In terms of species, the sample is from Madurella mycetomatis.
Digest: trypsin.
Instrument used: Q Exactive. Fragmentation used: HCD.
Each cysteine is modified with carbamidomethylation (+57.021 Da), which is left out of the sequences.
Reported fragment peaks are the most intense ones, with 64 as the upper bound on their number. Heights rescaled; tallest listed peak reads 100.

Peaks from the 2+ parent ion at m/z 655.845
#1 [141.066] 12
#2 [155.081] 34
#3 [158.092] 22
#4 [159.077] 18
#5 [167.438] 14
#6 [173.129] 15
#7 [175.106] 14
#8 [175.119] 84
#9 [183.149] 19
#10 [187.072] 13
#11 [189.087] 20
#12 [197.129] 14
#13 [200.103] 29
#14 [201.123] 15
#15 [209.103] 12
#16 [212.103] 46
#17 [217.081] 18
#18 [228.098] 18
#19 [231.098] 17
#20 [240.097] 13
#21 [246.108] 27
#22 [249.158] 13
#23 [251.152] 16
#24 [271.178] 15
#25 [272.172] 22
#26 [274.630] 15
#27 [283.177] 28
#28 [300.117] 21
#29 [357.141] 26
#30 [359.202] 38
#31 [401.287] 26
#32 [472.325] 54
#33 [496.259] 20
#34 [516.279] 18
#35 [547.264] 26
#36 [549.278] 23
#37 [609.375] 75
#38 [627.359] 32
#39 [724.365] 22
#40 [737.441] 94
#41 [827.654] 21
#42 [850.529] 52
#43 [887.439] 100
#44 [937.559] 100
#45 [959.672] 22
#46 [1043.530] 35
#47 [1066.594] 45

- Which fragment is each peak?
  158.092 is y1-NH3, 175.119 is y1, 212.103 is internal GPG, 272.172 is y2, 359.202 is y3, 496.259 is y4, 724.365 is y6, 887.439 is y7, 1043.530 is y9

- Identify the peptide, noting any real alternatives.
  - IGPGVYDIHSPR: near certain, 99%

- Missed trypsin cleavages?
  Zero missed sites.

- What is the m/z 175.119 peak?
  m/z 175.119 is y1: the last residue (R), charge 1+.